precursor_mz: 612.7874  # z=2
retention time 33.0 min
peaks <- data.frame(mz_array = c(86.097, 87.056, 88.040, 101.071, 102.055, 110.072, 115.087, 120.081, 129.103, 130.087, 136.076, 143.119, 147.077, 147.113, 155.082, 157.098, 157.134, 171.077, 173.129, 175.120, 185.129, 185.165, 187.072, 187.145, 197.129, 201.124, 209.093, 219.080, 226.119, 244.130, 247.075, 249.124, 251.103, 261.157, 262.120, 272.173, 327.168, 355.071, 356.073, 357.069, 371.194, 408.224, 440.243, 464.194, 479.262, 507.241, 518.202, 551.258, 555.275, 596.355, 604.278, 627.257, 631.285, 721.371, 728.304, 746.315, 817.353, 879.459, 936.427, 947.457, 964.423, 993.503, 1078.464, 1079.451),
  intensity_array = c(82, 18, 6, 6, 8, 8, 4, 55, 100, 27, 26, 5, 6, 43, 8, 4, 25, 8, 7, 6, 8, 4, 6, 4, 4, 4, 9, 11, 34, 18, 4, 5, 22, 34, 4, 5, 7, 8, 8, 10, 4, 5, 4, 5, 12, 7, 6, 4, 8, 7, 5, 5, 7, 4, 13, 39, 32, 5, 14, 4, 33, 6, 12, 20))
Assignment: DMDRLDAFNK (prob. 99%)
PTMs: none | Formula: C51H81N15O18S | Theoretical neutral mass: 1223.5605 Da | Error: -0.2 ppm | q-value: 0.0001 | Order not shown by the fragments: D3-R4
Assignments: 129.103 y(1)-H2O, 86.097 Imm-L/I, 120.081 Imm-F, 147.113 y(1), 746.315 b(6), 261.157 y(2), 964.423 b(8), 817.353 b(7), 130.087 y(1)-NH3, 244.130 y(2)-NH3, 87.056 Imm-N, 936.427 a(8), 728.304 b(6)-H2O, 479.262 y(4), 1078.464 b(9), 219.080 a(2), 555.275 y(9)²⁺, 631.285 b(5), 88.040 a(1), 518.202 b(4), 187.072 internal DA, 604.278 parent-NH3²⁺, 408.224 y(3), 247.075 b(2), 262.120 internal FN

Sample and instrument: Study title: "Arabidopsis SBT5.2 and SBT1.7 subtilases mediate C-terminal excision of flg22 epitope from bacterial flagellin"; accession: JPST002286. Proteins were proteolysed with trypsin. Instrument: Q Exactive (fragmentation by HCD).